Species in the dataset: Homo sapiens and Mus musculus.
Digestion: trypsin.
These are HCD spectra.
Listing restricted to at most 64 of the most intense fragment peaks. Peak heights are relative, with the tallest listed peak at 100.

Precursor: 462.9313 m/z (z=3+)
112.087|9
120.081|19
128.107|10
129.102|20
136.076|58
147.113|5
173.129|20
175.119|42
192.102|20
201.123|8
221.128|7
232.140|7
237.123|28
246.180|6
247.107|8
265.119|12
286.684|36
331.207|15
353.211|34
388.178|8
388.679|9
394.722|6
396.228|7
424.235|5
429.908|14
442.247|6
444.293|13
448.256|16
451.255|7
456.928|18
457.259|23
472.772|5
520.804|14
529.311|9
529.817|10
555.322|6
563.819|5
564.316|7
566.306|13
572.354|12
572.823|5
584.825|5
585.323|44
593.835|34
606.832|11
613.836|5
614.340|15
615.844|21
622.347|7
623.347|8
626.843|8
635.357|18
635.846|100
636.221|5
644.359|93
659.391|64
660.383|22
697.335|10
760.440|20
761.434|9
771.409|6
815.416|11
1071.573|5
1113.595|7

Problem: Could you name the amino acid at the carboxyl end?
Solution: The residue is arginine (R).

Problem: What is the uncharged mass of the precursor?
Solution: 1385.772 Da, obtained as 3 × (m/z − 1.00728).

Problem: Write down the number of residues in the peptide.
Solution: Its length is 11 residues.

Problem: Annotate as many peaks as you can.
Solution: 175.119 is y1, 286.684 is y4(2+), 394.722 is y6(2+), 472.772 is y7(2+), 529.311 is y8(2+), 353.211 is y8(3+), 593.835 is y9(2+), 396.228 is y9(3+), 644.359 is y10(2+), 429.908 is y10(3+), 201.123 is b2, 606.832 is b10(2+), 442.247 is y3-NH3, 771.409 is y6-NH3, 520.804 is y8-NH3(2+), 584.825 is y9-H2O(2+), 585.323 is y9-NH3(2+), 635.357 is y10-H2O(2+), 635.846 is y10-NH3(2+), 173.129 is a2, 456.928 is p-H2O(3+), 457.259 is p-NH3(3+), 112.087 is imm R-NH3, 529.817 is y8(2+) M+1

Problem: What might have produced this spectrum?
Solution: {"VTELRSELQRR": "99%"}